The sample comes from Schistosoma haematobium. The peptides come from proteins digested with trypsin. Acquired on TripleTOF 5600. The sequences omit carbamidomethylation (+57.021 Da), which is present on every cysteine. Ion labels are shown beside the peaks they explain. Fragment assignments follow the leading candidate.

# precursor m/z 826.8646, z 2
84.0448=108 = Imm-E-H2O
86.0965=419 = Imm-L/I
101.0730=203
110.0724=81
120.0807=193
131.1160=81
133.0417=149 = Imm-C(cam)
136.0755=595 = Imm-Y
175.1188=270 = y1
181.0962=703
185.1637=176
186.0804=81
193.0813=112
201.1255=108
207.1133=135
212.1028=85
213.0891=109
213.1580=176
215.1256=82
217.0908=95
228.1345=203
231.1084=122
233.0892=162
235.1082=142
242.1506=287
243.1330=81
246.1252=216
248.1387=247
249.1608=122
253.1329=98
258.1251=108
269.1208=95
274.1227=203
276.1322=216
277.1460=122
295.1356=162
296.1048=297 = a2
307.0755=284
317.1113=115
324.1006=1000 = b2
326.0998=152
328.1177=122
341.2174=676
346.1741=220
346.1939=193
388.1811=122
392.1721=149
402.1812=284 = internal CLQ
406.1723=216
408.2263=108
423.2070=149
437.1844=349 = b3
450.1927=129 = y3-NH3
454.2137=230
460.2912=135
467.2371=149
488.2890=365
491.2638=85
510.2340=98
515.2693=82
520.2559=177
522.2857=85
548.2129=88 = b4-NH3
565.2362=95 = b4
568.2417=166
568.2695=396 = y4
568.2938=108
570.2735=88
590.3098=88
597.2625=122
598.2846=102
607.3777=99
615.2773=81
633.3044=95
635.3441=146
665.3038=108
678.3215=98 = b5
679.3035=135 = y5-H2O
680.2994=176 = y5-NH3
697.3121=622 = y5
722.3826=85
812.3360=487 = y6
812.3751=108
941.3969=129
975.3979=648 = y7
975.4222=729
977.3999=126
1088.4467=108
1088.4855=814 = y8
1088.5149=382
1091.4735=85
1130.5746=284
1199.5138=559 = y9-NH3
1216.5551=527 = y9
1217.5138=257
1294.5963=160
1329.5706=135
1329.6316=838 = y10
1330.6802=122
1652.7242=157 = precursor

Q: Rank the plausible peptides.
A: YCLQLYDETYER (confidence 99%)

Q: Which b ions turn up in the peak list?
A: b2, b3, b4 and b5.

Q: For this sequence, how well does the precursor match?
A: The m/z calculates to 826.8667, so the error is -2.5 ppm.

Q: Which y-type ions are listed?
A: y1, y4, y5, y6, y7, y8, y9 and y10.